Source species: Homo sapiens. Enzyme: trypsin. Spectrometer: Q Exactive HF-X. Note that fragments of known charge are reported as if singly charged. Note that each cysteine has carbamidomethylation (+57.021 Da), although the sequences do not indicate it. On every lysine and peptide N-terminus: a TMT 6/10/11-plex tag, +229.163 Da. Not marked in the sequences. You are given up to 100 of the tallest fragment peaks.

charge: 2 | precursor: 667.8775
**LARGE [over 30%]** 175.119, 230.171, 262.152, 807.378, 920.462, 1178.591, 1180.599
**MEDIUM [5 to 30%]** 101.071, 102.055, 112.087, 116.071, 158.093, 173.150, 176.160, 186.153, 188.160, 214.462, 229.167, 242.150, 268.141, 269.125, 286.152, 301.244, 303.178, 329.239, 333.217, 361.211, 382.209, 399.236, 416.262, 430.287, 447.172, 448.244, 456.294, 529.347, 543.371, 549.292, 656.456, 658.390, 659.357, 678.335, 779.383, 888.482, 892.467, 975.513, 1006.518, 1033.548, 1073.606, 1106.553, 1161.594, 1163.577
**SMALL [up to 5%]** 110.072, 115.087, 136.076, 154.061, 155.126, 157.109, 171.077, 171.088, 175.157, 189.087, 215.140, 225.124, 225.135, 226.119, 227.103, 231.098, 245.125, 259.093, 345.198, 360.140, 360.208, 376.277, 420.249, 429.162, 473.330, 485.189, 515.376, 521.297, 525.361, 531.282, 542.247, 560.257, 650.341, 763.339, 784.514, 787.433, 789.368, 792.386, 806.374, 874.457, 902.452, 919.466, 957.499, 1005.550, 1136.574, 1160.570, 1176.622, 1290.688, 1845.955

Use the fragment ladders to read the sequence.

The 2+ precursor ion, m/z 667.8775, has neutral mass 1333.740 Da.

The y series goes from the C-terminus, and its starting value is water plus a proton (19.018):
y1 175.119: +156.101 = R
y2 262.152: +87.033 = S
y 792.386: +530.234 = an unread stretch
y 1006.518: +214.132 = possibly L/I + T (order not shown)
Gap from the last y ion to MH+: 328.23 = V with the terminal +229.16

Starting from a proton (1.007), the b series reads from the N-terminus:
b1 329.239: +328.232 = V with the terminal +229.16
b2 430.287: +101.048 = T
b3 543.371: +113.084 = L/I
b4 656.456: +113.085 = L/I
b5 784.514: +128.058 = Q
b 1073.606: +289.092 = possibly C(+57.02) + E (order not shown)
Between the last b ion and the whole peptide (MH+ - H2O): 243.13 = possibly R + S (order not shown)

Combined: VTLLQ(289.092 Da)SR. These steps give only the mass of each gap. Any L could be I.

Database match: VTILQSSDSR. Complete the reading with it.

SSD accounts for the 289.092 gap (calc. 289.091).
Its calculated mass is 1333.740 Da, and the precursor gives 1333.740.

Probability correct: 0.99
Matched peaks:
mz,ion
175.119,y1
262.152,y2
792.386,y7
1006.518,y9
329.239,b1
430.287,b2
543.371,b3
656.456,b4
784.514,b5
1073.606,b8
157.109,y1-H2O
158.093,y1-NH3
245.125,y2-NH3
525.361,b3-H2O
301.244,a1
515.376,a3
101.071,imm. Q
112.087,imm. R-NH3
230.171,tag ion